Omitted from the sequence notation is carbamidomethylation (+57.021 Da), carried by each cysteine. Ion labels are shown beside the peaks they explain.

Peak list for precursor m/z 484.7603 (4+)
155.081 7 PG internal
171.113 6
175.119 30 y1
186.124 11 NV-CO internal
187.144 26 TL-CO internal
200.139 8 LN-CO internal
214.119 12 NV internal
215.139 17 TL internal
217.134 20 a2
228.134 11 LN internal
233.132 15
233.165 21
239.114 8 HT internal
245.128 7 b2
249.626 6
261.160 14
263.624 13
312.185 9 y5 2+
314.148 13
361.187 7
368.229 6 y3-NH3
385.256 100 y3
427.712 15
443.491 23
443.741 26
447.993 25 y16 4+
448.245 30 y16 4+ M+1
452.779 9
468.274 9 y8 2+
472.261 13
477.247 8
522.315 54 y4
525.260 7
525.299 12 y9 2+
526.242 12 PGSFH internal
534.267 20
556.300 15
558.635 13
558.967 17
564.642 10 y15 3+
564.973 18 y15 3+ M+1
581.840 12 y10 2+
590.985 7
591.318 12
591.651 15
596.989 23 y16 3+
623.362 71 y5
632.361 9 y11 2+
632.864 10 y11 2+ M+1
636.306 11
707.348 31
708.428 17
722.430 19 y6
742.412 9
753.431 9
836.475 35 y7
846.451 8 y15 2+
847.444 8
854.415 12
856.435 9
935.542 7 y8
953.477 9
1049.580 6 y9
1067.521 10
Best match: FPGSFHTLNVNVTHPIR (99%)
PTMs: none
Monoisotopic mass: 1935.0115 Da
Precursor mass error: +0.3 ppm
Share of listed intensity explained: 60%
Cleavages seen: 12 of 16
Neutral mass: 1935.012 Da
Residues the ladder does not order: G3-H6, P15-I16

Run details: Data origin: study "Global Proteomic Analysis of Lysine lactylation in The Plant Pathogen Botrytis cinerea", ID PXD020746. Conditions of this sample: organism: Botrytis cinerea; strain: B05.10; material: mycelium; genotype: wild type; medium: YEPD; extract: anti-lactyllysine enriched tryptic peptides. Digestion protease: trypsin. The fragmentation method was HCD, and the measurements were made on Q Exactive HF.